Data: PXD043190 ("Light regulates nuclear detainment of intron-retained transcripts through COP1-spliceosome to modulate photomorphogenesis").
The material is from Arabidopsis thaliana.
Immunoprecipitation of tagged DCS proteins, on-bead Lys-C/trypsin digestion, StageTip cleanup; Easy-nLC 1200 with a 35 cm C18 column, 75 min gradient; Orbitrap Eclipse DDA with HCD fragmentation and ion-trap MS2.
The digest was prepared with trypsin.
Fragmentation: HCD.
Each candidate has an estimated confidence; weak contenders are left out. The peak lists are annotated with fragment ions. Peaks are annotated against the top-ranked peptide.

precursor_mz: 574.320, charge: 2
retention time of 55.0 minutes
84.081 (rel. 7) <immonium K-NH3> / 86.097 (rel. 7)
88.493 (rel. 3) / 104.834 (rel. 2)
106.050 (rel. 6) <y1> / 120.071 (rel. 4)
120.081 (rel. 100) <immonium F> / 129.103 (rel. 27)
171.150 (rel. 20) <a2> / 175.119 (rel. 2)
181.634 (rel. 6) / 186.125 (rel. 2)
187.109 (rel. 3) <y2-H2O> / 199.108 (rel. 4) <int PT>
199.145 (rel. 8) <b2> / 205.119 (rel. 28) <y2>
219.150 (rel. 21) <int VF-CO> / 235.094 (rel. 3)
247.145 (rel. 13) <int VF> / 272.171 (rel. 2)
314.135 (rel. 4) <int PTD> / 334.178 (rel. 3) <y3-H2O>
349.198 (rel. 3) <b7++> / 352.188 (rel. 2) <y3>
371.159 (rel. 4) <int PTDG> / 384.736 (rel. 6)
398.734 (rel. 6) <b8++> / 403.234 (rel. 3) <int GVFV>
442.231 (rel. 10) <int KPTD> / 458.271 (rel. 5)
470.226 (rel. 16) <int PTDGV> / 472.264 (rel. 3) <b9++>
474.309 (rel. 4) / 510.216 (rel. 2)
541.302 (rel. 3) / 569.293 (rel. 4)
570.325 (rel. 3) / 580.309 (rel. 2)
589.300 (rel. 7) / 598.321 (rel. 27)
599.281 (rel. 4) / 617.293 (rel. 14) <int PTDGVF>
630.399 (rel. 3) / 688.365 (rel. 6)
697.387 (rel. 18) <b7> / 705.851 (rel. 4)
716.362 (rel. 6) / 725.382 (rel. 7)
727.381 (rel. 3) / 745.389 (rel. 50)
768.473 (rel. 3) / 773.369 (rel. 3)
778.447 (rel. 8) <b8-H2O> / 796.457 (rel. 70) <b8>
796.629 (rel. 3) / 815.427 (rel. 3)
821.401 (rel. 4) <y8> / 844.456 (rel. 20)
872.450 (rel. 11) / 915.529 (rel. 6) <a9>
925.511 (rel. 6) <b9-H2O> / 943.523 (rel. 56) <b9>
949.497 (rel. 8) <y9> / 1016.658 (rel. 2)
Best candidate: VVKPTDGVFVS
Probability: 0.99
Alternative assignments: nothing close
Calculated monoisotopic mass: 1146.6285 Da
Matched intensity: 64%
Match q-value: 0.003
Precursor neutral mass: 1146.625 Da
Termini: one end was not made by the enzyme
Order not shown by the fragments: P4-G7